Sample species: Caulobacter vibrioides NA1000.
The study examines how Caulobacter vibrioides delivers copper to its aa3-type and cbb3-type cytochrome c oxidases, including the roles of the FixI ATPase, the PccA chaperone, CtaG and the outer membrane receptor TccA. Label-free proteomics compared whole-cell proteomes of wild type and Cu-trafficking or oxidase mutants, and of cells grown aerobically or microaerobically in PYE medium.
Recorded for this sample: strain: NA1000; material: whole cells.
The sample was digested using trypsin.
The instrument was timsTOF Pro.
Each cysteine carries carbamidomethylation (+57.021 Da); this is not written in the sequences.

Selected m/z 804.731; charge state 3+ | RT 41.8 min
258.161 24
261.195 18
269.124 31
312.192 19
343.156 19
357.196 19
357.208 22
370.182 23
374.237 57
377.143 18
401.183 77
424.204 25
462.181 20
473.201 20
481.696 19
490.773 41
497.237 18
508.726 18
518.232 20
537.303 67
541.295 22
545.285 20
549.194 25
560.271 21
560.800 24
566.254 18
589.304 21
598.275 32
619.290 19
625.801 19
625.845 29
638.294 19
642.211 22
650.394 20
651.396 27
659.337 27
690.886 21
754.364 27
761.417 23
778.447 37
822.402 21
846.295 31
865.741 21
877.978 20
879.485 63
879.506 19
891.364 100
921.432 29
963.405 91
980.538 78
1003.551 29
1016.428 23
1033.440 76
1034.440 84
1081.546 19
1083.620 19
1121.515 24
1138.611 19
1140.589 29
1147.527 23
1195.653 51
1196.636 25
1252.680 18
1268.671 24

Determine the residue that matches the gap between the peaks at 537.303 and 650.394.
Measured gap 113.091 versus residue mass 113.084: a match to leucine or isoleucine (L/I).

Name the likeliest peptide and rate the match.
1. VWDFNGDGAALAGGTTTQLYNLK	very strong

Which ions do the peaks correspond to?
mz,ion
258.161,a2
357.208,y3-17
374.237,y3
377.143,internal DFN
401.183,b3
490.773,y8^2
537.303,y4
541.295,y9^2
560.800,y10-18^2
589.304,y11-18^2
650.394,y5
761.417,y15^2
778.447,y6
879.485,y7
891.364,b8
980.538,y8
1016.428,b10-17
1033.440,b10
1034.440,b10 isotope
1138.611,y10

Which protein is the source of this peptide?
dTDP-glucose 4,6-dehydratase (CCNA_01439, A0A0H3C7C2), residues 127 to 149.